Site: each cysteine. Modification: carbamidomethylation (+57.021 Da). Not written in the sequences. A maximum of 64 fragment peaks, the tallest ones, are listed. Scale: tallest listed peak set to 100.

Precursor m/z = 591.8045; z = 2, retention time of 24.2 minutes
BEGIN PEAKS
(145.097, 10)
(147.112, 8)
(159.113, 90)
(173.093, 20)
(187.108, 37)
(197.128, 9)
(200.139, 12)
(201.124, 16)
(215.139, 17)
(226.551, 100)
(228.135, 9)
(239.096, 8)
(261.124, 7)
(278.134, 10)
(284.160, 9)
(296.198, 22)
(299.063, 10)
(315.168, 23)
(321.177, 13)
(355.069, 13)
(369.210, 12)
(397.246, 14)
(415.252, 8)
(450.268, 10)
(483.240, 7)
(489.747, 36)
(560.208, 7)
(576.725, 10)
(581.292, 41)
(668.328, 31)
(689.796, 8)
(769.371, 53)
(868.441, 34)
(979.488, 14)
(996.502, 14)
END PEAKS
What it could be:
#1 SVQVTSPYSSK: 0.99
PTMs: none | Elemental formula: C51H83N13O19 | Monoisotopic mass: 1181.5928 Da | Explained intensity: 57% | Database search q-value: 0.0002 | Source protein: Trehalase (FOMPIDRAFT_121769, S8E6J1) | Order not shown by the fragments: S1-V2, P7-Y8
Peak identities: {"y1+": 147.11, "y3+": 321.18, "y5+": 581.29, "y6+": 668.33, "y7+": 769.37, "y8+": 868.44, "y9+": 996.50, "b2+": 187.11, "b3+": 315.17, "y9-H2O++": 489.75, "a2+": 159.11, "VQ-CO internal": 200.14, "VT internal": 201.12, "VQ internal": 228.14, "PY internal": 261.12}

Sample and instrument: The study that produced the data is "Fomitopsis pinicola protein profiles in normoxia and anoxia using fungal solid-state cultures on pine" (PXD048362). Source species: Fomitopsis pinicola. Digestion: trypsin. Instrument = Orbitrap Exploris 480.